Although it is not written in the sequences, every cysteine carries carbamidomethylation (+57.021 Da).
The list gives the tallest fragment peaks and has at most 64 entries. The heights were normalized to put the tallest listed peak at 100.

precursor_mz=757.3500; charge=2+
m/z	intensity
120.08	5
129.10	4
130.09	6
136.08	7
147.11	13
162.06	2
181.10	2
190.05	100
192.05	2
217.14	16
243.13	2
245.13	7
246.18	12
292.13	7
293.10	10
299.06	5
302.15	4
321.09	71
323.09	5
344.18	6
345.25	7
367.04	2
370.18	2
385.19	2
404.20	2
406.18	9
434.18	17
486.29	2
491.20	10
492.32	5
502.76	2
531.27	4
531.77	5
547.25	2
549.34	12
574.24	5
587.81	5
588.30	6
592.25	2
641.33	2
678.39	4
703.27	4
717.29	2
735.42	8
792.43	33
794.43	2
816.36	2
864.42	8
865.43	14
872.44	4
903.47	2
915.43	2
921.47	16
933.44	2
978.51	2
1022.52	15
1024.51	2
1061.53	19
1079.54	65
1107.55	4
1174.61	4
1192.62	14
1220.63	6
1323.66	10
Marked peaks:
y1	147.11
y2	246.18
y3	345.25
y4	492.32
y5	549.34
y6	678.39
y8	792.43
y9	921.47
y10	1022.52
y11	1079.54
y12	1192.62
y13	1323.66
y1-H2O	129.10
y1-NH3	130.09
y9-H2O	903.47
y10-H2O++	502.76
y11-H2O	1061.53
y11-H2O++	531.27
y12-H2O	1174.61
y12-H2O++	587.81
y12-NH3++	588.30
internal ML-CO	217.14
internal ML	245.13
internal MLG	302.15
imm F	120.08
y11-H2O++ iso1	531.77
Putative peptide: [Carbamyl]-M[Oxidation]MLGTEGGEGFVVK 80% or [Carbamyl]-MM[Oxidation]LGTEGGEGFVVK 10%
The doubt is over which residue is modified.
Protein's organism: Homo sapiens; Neutral mass: 1512.685 Da

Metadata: The material is from Homo sapiens. Proteolysis was carried out with trypsin. Fragmentation = HCD.